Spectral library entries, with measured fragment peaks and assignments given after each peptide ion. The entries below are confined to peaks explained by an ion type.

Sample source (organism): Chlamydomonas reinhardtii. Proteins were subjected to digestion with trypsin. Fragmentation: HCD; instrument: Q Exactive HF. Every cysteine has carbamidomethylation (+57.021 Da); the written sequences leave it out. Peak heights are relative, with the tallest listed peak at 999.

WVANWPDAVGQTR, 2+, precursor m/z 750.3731
{101.072, 53} = immonium Q
{159.092, 373} = immonium W
{175.119, 237} = y(1)
{186.088, 53} = int AN
{228.135, 85} = int AVG
{258.161, 566} = a(2)
{273.134, 75} = int NW-CO
{285.156, 60} = int VAN
{286.154, 290} = b(2)
{301.129, 70} = int NW
{357.190, 67} = b(3)
{372.164, 69} = int ANW
{454.208, 58} = b(4)-NH3
{461.247, 128} = y(4)
{631.351, 294} = y(6)
{746.377, 99} = y(7)
{843.431, 999} = y(8)
{1029.508, 110} = y(9)
{1143.559, 137} = y(10)
{1214.592, 355} = y(11)
{1308.611, 55} = b(12)-NH3
ID confidence: confident, 99%

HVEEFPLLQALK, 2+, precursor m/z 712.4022
{101.072, 100} = immonium Q
{110.072, 890} = immonium H
{120.081, 53} = immonium F
{129.102, 165} = y(1)-H2O
{130.086, 121} = y(1)-NH3
{147.113, 256} = y(1)
{183.149, 137} = int PL-CO
{209.140, 999} = a(2)
{211.144, 153} = int PL
{237.134, 655} = b(2)
{242.150, 99} = int LQ
{260.197, 120} = y(2)
{313.186, 63} = int LQA
{324.228, 65} = int PLL
{331.234, 99} = y(3)
{348.166, 141} = b(3)-H2O
{366.176, 51} = b(3)
{370.173, 108} = b(6)++
{442.268, 46} = y(4)-NH3
{452.286, 87} = int PLLQ
{459.293, 89} = y(4)
{483.256, 66} = b(8)++
{523.323, 41} = int PLLQA
{572.378, 77} = y(5)
{614.294, 43} = a(5)
{642.289, 170} = b(5)
{782.517, 181} = y(7)
{852.426, 209} = b(7)
{965.510, 94} = b(8)
{1164.606, 40} = b(10)
{1187.668, 240} = y(10)
{1286.742, 90} = y(11)
ID confidence: confident, 99%

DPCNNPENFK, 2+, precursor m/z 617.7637
{120.081, 371} = immonium F
{129.102, 755} = y(1)-H2O
{130.086, 240} = y(1)-NH3
{133.043, 762} = immonium C(cam)
{147.113, 455} = y(1)
{185.092, 756} = a(2)
{195.076, 117} = b(2)-H2O
{213.087, 303} = b(2)
{294.181, 370} = y(2)
{341.146, 275} = int NPE
{355.108, 140} = b(3)-H2O
{373.119, 362} = b(3)
{408.225, 395} = y(3)
{486.177, 161} = int PCNN
{487.164, 122} = b(4)
{560.247, 188} = y(9)++
{601.208, 121} = b(5)
{634.320, 999} = y(5)
{748.360, 203} = y(6)
{862.397, 274} = y(7)
{1022.433, 234} = y(8)
ID confidence: confident, 99%

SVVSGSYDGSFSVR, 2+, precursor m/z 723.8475
{112.087, 41} = immonium R-NH3
{120.081, 49} = immonium F
{136.075, 114} = immonium Y
{145.061, 43} = int SG
{159.113, 856} = a(2)
{175.119, 248} = y(1)
{187.108, 999} = b(2)
{286.175, 151} = b(3)
{508.287, 71} = y(4)
{652.340, 361} = y(6)
{767.371, 205} = y(7)
{930.428, 140} = y(8)
{1017.455, 107} = y(9)
{1074.483, 274} = y(10)
{1143.512, 69} = y(11)-H2O
{1144.500, 56} = y(11)-NH3
{1161.516, 515} = y(11)
{1260.576, 126} = y(12)
ID confidence: confident, 99%